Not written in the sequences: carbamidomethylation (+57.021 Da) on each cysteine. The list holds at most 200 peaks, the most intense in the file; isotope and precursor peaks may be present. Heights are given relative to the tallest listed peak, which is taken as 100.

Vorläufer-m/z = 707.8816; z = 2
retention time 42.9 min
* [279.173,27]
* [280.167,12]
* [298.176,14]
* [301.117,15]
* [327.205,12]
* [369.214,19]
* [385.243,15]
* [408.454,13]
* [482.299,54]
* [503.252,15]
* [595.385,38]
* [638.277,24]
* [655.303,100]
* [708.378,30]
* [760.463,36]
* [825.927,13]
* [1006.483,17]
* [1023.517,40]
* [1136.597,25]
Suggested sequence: ANDPTGVPISALIF
Est. probability: 0.85
Mods: none | Formula: C65H103N15O20 | Calculated mass: 1413.7504 Da | Bond coverage: 4 of 13 | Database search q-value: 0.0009 | Species: Myxococcus xanthus | Observed mass: 1413.749 Da
Peak assignments:
279.173,y2+
760.463,y7+
301.117,b3+
655.303,b7+
1023.517,b11+
1136.597,b12+
638.277,b7-NH3+
1006.483,b11-NH3+
280.167,internal PIS-H2O
298.176,internal PIS
369.214,internal PISA
385.243,internal ISAL
482.299,internal PISAL
595.385,internal PISALI

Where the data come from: Biological source: Myxococcus xanthus DK 1622. For digestion, trypsin was used. Acquisition: HCD on Orbitrap Exploris 480.